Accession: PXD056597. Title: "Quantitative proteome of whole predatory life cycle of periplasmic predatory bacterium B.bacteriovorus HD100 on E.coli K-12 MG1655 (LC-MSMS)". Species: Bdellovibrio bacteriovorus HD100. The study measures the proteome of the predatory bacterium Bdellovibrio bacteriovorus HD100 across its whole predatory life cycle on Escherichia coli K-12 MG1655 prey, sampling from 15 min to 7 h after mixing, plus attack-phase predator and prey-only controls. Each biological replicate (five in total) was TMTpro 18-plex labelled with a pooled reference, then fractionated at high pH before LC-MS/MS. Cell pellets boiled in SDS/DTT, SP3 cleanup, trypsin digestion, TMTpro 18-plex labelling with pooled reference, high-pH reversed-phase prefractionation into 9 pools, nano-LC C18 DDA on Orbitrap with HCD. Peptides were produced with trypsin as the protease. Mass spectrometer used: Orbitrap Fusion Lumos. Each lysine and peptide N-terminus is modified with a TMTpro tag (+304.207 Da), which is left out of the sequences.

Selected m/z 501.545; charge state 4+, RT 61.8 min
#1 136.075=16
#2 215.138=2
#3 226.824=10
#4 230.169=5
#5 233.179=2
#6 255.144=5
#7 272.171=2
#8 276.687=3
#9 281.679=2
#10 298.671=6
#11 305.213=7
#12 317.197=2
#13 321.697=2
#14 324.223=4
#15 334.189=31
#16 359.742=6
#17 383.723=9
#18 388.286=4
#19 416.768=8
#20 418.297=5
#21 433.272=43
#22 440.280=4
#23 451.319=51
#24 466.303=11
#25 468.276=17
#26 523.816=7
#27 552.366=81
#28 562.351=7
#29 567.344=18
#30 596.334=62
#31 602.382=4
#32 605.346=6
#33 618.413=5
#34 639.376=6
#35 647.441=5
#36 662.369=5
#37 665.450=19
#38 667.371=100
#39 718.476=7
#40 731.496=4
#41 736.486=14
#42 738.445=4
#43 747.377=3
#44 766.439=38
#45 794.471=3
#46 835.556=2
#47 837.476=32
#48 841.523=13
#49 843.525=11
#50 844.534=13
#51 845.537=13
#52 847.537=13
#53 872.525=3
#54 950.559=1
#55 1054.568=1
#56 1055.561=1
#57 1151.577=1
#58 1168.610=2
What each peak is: y4²⁺ 416.768; y5²⁺ 466.303; y6²⁺ 523.816; y7²⁺ 605.346; y8²⁺ 662.369; b1 468.276; b2 567.344; b4 794.471; a1 440.280; imm. Y 136.075; intact tag 305.213
Proposed peptides:
1. YVLNYDVPQKR (confident)
PTMs: only the fixed ones
Elemental formula: C80[13C]14H149N19[15N]4O24
Calculated mass: 2002.1497 Da
Matched intensity: 13%
Backbone bonds with an ion: 7 of 10
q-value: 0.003
From protein: Poxvirus G6 (Bd3605, Q6MHE4)
Taxon: Bdellovibrio bacteriovorus
Stretches of unproven order: P8-R11
Likely co-fragmented peptide: QYAVALTK, 3+, precursor 501.31. Ions: y1 451.319; y2 552.366; b2 596.334; y3 665.450; b3 667.371; y4 736.486; b4 766.439; y5 835.556; b5 837.476; b6 950.559